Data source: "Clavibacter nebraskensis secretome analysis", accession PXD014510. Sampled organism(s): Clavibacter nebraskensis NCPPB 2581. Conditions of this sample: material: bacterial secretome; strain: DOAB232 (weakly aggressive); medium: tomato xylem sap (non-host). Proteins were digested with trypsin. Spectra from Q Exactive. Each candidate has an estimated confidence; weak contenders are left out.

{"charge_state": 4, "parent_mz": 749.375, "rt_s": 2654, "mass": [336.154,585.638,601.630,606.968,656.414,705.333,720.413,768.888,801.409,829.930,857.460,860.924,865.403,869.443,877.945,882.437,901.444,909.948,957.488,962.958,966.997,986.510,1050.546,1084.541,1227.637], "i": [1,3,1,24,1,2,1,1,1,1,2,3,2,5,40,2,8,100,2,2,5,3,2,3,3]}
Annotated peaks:
internal TAY	336.154
y16+++	606.968
y6	720.413
y7	857.460
y16-CH4SO++	877.945
b9-H2O	882.437
y16-NH3++	901.444
y16++	909.948
y17-H2O++	957.488
y8	986.510
y10	1227.637
Peptide candidates:
- LSNGQEVTAYIPGEGHNLQEHSM[Oxidation]VLVR | possible
Neutral mass: 2993.471 Da